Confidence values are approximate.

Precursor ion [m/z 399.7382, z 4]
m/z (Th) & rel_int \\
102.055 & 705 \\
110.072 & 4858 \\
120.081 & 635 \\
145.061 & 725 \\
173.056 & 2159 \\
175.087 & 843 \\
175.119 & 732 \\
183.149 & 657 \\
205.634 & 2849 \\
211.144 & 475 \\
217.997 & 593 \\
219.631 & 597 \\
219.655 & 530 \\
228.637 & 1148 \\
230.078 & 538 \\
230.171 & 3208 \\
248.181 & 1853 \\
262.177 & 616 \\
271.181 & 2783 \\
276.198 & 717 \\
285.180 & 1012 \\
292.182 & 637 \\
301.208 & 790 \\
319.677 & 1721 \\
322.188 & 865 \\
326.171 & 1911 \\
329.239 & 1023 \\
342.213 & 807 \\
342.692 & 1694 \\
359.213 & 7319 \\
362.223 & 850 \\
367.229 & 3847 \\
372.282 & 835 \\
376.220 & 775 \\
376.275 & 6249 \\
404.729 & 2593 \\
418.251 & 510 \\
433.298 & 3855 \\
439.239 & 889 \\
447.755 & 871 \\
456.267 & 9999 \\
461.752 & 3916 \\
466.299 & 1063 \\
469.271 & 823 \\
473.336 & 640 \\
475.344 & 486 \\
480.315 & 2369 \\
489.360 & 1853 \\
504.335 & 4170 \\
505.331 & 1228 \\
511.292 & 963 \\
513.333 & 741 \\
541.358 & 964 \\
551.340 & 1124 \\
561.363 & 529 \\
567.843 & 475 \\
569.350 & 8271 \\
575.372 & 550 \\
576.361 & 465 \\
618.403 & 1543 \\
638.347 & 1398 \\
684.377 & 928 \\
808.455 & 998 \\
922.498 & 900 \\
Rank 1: (+229.16)-HVGDLGNVAAGK(+229.16)
Confidence in the match: 99%
Also possible: -
Modifications: a TMT 6/10/11-plex tag on the N-terminus and a TMT 6/10/11-plex tag on K12; Error: +2.5 ppm; Backbone bonds with an ion: 10 of 11; Measured neutral mass: 1594.924 Da; Order taken from the database: G3-D4
Labelled peaks:
  376.275 y1+
  110.072 imm(H)
  504.335 y3+
  461.752 b7++
  433.298 y2+
  367.229 b1+
  230.171 cleaved tag
  404.729 b6++
  319.677 b4++
  638.347 b4+
  466.299 b2+
  808.455 b6+
  922.498 b7+
  376.220 b5++
  575.372 y4+

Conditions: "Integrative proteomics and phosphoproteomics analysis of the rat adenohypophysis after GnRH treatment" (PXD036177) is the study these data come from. Derived from Rattus norvegicus. The sample: material: adenohypophysis; multiplexed conditions: negative control and GnRH (gonadorelin) treated. Cleavage enzyme: trypsin. Instrument and fragmentation method: Q Exactive HF, HCD.